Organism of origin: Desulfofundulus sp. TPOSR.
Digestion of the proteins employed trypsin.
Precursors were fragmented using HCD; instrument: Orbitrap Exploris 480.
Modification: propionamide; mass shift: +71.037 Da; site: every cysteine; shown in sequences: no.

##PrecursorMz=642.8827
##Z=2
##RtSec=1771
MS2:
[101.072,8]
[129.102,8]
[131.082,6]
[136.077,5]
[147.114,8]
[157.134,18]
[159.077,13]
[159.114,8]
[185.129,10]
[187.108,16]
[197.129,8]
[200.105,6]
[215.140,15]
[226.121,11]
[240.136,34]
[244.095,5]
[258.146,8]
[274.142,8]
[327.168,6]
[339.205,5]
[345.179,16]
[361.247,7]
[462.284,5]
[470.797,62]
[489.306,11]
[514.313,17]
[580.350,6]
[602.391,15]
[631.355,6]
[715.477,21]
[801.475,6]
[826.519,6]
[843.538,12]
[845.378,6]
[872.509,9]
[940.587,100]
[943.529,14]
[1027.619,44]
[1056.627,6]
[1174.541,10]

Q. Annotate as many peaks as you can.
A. 147.114 [y1] | 361.247 [y3] | 489.306 [y4] | 602.391 [y5] | 715.477 [y6] | 843.538 [y7] | 940.587 [y8] | 470.797 [y8^2] | 1027.619 [y9] | 514.313 [y9^2] | 159.077 [b2] | 258.146 [b3] | 345.179 [b4] | 129.102 [y1-H2O] | 462.284 [y8-NH3^2] | 240.136 [b3-H2O] | 327.168 [b4-H2O] | 131.082 [a2] | 159.114 [internal SV-CO] | 187.108 [internal SV] | 197.129 [internal TL-H2O] | 215.140 [internal TL] | 226.121 [internal PQ] | 274.142 [internal SVS] | 339.205 [internal PQL] | 580.350 [internal PQLLQ] | 101.072 [Imm-Q]

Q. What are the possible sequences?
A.
  ASVSPQLLQTLK - 0.99

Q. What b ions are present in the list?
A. b2, b3 and b4.

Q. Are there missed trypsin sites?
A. No missed sites.